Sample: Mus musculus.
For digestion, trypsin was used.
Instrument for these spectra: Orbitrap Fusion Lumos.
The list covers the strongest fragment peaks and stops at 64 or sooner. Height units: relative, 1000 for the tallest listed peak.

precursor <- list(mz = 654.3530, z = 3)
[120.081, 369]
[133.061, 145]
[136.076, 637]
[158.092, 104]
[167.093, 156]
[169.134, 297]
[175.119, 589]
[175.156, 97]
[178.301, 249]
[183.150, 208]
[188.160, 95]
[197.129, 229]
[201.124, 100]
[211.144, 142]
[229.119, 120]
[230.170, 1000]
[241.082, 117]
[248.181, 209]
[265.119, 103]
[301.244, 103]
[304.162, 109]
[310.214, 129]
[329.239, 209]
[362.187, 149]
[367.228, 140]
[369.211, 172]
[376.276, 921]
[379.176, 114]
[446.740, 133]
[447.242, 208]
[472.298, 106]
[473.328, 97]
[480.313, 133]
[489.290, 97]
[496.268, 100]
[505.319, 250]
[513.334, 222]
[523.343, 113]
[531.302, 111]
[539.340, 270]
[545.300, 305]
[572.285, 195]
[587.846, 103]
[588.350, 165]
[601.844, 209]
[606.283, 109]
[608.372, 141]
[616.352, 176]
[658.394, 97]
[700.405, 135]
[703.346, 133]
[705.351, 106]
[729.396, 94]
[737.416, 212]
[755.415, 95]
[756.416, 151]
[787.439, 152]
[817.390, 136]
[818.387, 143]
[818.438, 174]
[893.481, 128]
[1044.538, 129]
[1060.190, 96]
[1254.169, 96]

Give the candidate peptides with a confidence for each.
[+229.1629]-VLESEEQVLVMYHR
How sure: 99%
Other candidates: n/a

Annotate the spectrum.
whole tag	230.170
Imm-Y	136.076
y1	175.119
b1	329.239
y6	818.438
b5	787.439
b7	1044.538
y4	606.283
y5	705.351
y1-NH3	158.092
a1	301.244
b4	658.394